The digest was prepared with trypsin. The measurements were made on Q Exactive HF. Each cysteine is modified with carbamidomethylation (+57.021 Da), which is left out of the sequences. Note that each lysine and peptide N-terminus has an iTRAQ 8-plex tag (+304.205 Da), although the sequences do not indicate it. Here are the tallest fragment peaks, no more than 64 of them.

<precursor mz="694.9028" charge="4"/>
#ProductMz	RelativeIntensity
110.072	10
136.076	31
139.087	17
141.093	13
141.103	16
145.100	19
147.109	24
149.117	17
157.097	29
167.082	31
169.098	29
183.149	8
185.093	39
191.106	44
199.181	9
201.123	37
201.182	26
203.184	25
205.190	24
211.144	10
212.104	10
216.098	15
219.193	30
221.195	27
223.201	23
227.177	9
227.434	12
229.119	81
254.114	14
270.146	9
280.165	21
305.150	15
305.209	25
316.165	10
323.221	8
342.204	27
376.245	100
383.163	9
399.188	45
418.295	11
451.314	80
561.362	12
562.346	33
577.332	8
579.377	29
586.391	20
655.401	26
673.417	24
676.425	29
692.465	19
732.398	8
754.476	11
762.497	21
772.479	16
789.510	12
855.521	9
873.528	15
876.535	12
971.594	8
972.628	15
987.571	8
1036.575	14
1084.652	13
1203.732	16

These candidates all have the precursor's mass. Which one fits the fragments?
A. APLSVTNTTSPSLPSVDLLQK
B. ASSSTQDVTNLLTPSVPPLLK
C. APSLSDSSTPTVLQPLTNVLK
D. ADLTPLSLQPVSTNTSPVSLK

Option A: APLSVTNTTSPSLPSVDLLQK. Count the b and y ions that match: 10 for A, 2 for B, 3 for C and 2 for D.

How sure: secure
Labelled peaks: 376.245: b1; 451.314: y1; 399.188: internal PSVD; 562.346: y2-NH3; 579.377: y2; 342.204: internal DLL; 655.401: b4-H2O; 305.209: whole tag; 673.417: b4; 586.391: b3; 692.465: y3; 1203.732: y8; 772.479: b5; 873.528: b6; 561.362: y2-H2O; 754.476: b5-H2O; 855.521: b6-H2O; 987.571: b7